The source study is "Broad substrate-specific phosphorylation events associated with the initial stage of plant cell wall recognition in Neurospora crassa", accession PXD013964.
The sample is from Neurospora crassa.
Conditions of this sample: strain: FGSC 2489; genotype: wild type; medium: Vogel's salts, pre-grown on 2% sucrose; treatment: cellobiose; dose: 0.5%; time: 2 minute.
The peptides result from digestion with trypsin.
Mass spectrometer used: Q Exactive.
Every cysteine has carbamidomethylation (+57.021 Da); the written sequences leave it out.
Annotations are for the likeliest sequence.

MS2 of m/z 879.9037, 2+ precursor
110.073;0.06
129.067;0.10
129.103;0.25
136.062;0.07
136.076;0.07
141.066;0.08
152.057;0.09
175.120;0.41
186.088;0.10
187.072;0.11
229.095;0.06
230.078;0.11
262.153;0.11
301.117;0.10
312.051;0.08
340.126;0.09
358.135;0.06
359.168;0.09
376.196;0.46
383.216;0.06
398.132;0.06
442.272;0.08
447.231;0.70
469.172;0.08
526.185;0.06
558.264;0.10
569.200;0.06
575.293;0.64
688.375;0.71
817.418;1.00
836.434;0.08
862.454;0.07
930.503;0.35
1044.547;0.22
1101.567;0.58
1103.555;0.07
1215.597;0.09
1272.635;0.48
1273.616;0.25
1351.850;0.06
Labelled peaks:
- b2, 129.067
- y1, 175.120
- b3, 186.088
- internal GE, 187.072
- internal GNG, 229.095
- internal GGD, 230.078
- y2, 262.153
- b4, 301.117
- b5-H2O, 340.126
- b5, 358.135
- y3-NH3, 359.168
- y3, 376.196
- y4, 447.231
- b6-H2O, 469.172
- b7-H2O, 526.185
- y5-NH3, 558.264
- y5, 575.293
- y6, 688.375
- y7, 817.418
- y8, 930.503
- y9, 1044.547
- y10, 1101.567
- y11, 1215.597
- y12, 1272.635
Sequence: AGGDGEGNGNIELQANSR [99%]
Modified residues: none | Mass error: -0.0 ppm | Cleavages seen: 16 of 17 | Protein's organism: Neurospora crassa | Precursor neutral mass: 1757.793 Da